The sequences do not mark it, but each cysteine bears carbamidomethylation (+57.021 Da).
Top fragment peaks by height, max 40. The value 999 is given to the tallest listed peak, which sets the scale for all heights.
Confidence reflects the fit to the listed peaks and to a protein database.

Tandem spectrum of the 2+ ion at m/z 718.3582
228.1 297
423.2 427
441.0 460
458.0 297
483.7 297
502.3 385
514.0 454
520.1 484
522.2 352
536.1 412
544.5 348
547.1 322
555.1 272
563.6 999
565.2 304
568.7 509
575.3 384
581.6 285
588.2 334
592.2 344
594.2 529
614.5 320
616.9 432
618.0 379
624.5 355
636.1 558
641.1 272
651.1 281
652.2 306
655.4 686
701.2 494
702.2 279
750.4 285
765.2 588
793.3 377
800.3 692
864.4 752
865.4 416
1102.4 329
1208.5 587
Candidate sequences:
  INTGSVVLNDM(+15.99)EK, 90%
PTMs: oxidation on M11
Precursor mass error: -0.4 ppm
Share of listed intensity explained: 22%
Bonds covered: 5 of 12
Protein match: GmrSD restriction endonucleases N-terminal domain-containing protein (Tery_4676, Q10VT2)
Residues: 180-192
Protein's organism: Trichodesmium erythraeum
Precursor neutral mass: 1434.702 Da
Assigned peaks:
228.1	b2
423.2	y3
555.1	b6-NH3
652.2	y5
765.2	y6
864.4	y7
865.4	y7 13C
1208.5	y11

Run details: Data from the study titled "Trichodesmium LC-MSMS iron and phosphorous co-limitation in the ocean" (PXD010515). The sample is from Trichodesmium erythraeum IMS101. The sample was digested using trypsin. The instrument in this experiment was Orbitrap Fusion. The fragment scans are low resolution (about ±0.5 m/z).